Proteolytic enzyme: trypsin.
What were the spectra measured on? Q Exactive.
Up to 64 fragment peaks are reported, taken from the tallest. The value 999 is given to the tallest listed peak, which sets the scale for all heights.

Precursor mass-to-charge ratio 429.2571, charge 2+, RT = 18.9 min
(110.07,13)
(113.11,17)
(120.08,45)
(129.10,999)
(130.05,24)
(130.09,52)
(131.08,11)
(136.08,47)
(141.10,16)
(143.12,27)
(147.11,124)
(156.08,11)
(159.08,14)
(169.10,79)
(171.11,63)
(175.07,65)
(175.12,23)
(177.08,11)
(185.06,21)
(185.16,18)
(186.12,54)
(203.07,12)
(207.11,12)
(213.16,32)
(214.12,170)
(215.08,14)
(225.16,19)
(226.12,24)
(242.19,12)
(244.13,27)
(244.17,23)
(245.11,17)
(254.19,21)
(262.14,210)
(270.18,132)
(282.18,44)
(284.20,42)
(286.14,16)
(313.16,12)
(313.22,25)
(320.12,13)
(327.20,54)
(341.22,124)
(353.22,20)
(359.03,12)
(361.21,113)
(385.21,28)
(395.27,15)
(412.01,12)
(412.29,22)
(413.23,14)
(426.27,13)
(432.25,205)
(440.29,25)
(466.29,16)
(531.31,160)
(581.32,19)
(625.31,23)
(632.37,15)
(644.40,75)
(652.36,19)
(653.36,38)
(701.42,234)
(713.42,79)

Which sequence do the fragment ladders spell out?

Converting the precursor at m/z 429.2571 (2+) to neutral mass gives 856.500 Da.

The y ions, taken from the C-terminus, build up from water plus a proton (19.018):
y1 147.11: +128.09 = K
y2 262.14: +115.03 = D
y3 361.21: +99.07 = V
y4 432.25: +71.04 = A
y5 531.31: +99.06 = V
y6 644.40: +113.09 = L/I
y7 701.42: +57.02 = G
Delta mass, final y ion to intact peptide (MH+): 156.09 = V with the terminal +57.02

b fragments, read from the N-terminus, starting with one proton (1.007):
b2 214.12: +213.11 = a gap (could be G + R, or N + V, in either order)
b3 327.20: +113.08 = L/I
b4 426.27: +99.07 = V

Peptide: (cam)-VGLVAVDK | calculated mass: 856.502 Da. These steps cannot tell L from I.

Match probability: 0.85
Fragment ions: a1 at 129.10 | y1-NH3 at 130.09 | internal-GL-CO at 143.12 | y1 at 147.11 | internal-GL at 171.11 | internal-LV-CO at 185.16 | a2 at 186.12 | internal-LV at 213.16 | b2 at 214.12 | y2-H2O at 244.13 | y2-NH3 at 245.11 | y2 at 262.14 | internal-GLV at 270.18 | internal-LVA at 284.20 | internal-AVD at 286.14 | b3 at 327.20 | internal-GLVA at 341.22 | y3 at 361.21 | internal-VAVD at 385.21 | b4 at 426.27 | y4 at 432.25 | y5 at 531.31 | y6 at 644.40 | y7 at 701.42